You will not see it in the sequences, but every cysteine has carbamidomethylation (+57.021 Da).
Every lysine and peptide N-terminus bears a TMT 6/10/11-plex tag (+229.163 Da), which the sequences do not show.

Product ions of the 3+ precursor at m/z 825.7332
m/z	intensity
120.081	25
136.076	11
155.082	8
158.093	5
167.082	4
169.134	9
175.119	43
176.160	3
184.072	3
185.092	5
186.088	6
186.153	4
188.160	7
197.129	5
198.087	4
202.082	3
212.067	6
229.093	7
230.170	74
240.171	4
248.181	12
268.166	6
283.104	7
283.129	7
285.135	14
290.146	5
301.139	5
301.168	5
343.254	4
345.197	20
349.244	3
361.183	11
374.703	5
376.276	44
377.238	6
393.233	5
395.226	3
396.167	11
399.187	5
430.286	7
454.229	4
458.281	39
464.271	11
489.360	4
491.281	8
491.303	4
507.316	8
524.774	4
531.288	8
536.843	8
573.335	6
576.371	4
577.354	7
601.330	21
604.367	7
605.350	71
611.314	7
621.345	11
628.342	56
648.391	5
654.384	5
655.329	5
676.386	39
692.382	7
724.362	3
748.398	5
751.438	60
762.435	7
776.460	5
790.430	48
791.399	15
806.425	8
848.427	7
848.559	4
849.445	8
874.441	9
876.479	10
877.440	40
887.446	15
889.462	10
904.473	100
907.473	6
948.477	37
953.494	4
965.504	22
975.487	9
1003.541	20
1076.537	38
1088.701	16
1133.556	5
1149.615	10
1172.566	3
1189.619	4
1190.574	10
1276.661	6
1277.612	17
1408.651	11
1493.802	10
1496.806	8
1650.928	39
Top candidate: DLFANNVM[Oxidation]SGGTTMYPGIADR
Estimated confidence: 85%
Other contenders: DLFANNVMSGGTTM[Oxidation]YPGIADR (10%)
These differ only in where the modification sits.
Formula: C103[13C]4H168N27[15N]O35S2
Calculated monoisotopic mass: 2474.1773 Da
Share of listed intensity explained: 51%
Bond coverage: 13 of 20
Interpreted peaks (best match): b6 at 904.473, intact tag at 230.170, b3 at 605.350, y6 at 628.342, b5 at 790.430, y1 at 175.119, b4 at 676.386, b2 at 458.281, immonium F at 120.081, b7 at 1003.541, b1 at 345.197, b10-NH3 at 1277.612, y7 at 791.399, b6-NH3 at 887.446, y3 at 361.183, immonium Y at 136.076, y14-CH4SO at 1408.651, a6 at 876.479, y5 at 531.288, int PG at 155.082, a2 at 430.286, y6-NH3 at 611.314, a3 at 577.354, int NN at 229.093, a5 at 762.435, int AN at 186.088, int PGI at 268.166, y2 at 290.146, a4 at 648.391, b8-NH3 at 1133.556, y1-NH3 at 158.093, int PGIAD at 454.229, int SGG at 202.082, int SGG-H2O at 184.072

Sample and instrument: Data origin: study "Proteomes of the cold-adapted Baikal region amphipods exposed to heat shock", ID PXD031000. Protein digestion was performed with trypsin. Spectra were acquired on Q Exactive. Fragment peaks have been charge-reduced to 1+ wherever their charge could be determined.